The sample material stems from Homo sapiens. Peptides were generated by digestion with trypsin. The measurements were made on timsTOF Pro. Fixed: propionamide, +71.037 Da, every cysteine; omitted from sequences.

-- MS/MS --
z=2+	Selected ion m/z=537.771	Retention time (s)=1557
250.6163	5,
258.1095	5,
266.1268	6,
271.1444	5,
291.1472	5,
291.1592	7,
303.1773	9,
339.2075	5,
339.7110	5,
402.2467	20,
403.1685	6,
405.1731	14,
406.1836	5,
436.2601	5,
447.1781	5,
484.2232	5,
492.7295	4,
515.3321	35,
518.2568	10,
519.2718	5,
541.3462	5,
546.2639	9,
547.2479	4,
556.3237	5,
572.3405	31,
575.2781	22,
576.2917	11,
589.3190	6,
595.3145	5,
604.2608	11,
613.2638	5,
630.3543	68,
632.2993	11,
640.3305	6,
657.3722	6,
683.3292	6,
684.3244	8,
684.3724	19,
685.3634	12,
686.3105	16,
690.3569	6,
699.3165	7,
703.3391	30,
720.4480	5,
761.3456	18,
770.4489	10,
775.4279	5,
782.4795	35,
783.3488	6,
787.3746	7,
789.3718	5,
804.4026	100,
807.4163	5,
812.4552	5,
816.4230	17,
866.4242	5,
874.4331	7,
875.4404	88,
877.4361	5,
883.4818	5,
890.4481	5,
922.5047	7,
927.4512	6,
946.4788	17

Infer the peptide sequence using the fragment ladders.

The precursor ion at m/z 537.771 carries charge 2+, so its neutral mass is 1073.527 Da.

y series, read from the C-terminus, starting from water plus a proton (19.018):
y2 303.1773: +284.1595 = a gap, perhaps Q + R
y3 402.2467: +99.0694 = V
y4 515.3321: +113.0854 = L/I
y5 630.3543: +115.0222 = D
y6 804.4026: +174.0483 = C(+71.04)
y7 875.4404: +71.0378 = A
y8 946.4788: +71.0384 = A
Subtract the last y ion from the whole peptide (MH+): 128.06 = a gap, perhaps Q, or A + G

That gives [128.06]AACDLV[284.1595]; these steps do not settle the rest. L stands for leucine or isoleucine, which have the same mass.

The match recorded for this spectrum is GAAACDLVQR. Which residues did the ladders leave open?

- GA: calculated 128.059, observed 128.06
- QR: calculated 284.160, observed 284.1595
Whole peptide: calculated 1073.529 Da, measured 1073.527.

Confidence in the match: high, 99%
Matched peaks:
m/z 804.4026: y6
m/z 875.4404: y7
m/z 630.3543: y5
m/z 515.3321: y4
m/z 402.2467: y3
m/z 946.4788: y8
m/z 303.1773: y2
m/z 787.3746: y6-NH3